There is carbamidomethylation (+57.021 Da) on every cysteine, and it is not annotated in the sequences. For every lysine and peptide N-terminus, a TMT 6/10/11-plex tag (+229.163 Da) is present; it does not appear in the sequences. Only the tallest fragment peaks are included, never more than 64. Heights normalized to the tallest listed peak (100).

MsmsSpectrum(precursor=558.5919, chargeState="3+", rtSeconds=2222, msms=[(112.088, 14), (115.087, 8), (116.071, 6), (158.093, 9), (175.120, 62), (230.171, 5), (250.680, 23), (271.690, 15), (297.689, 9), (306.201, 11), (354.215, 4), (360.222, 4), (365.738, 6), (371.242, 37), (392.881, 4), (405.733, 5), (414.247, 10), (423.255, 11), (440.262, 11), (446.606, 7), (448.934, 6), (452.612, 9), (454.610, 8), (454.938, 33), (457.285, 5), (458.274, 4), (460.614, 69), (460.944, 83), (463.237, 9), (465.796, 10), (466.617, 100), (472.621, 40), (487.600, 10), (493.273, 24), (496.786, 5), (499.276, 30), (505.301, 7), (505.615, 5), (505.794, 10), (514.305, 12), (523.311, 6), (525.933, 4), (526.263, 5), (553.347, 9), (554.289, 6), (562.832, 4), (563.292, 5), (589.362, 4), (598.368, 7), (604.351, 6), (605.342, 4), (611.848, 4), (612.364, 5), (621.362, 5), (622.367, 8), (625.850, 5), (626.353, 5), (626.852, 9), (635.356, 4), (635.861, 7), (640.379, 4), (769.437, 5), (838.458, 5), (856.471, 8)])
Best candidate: RRS(+79.97)FS(+79.97)IS(+79.97)PVR
How sure: high
Mods: phosphorylation on S3, phosphorylation on S5 and phosphorylation on S7; Formula: C60[13C]4H112N20[15N]O25P3; Theoretical neutral mass: 1672.7456 Da; Share of listed intensity explained: 22%; Observed mass: 1672.754 Da; Residues whose order the peaks leave open: R1-R2, S3-S7, P8-V9
What each peak is:
imm(R-NH3)	112.088
y1-NH3	158.093
y1	175.120
whole tag	230.171
b2++	271.690
b3-H3PO4++	306.201
y3-NH3	354.215
y3	371.242
y4-H3PO4	440.262
b5-H3PO4++	463.237
parent-H3PO4+++	525.933
parent-H3PO4+++ M+1	526.263
y5-H3PO4	553.347

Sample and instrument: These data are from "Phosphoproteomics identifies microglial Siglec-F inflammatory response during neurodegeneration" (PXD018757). Sampled organism(s): Mus musculus. Sample conditions: method: TMT labelled, phosphopeptide enrichment, LC-MS/MS. Proteins were digested with trypsin. Which fragmentation method? HCD.